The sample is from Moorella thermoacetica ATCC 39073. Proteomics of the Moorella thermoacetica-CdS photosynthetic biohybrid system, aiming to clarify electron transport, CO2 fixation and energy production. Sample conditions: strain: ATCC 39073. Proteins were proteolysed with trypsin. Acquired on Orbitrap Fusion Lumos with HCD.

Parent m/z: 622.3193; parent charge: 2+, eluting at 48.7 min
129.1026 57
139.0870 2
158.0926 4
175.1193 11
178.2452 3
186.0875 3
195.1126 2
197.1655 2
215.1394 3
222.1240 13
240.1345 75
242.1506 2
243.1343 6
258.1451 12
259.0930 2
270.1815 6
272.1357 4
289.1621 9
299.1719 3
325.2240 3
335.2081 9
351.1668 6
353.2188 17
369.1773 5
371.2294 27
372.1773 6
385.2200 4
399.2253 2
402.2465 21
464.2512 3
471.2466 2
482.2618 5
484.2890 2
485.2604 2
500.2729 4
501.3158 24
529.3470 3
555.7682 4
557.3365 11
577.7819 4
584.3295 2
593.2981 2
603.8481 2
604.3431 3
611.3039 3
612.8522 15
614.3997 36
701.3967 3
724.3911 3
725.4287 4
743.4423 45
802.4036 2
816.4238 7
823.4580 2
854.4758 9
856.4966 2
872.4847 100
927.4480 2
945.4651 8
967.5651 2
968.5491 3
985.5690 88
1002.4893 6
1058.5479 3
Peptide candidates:
  NALEN[+0.9840]GDIGLAR	55%
  another sequence or form	45%
Observed mass: 1242.624 Da
Ion assignments: 175.1193 is y1 +R; 529.3470 is y5; 701.3967 is y7 +GD; 816.4238 is y8 +N[+0.9840]; 945.4651 is y9 +E; 1058.5479 is y10 +L; 186.0875 is b2 +NA; 299.1719 is b3 +L; 927.4480 is y9-H2O; 158.0926 is a2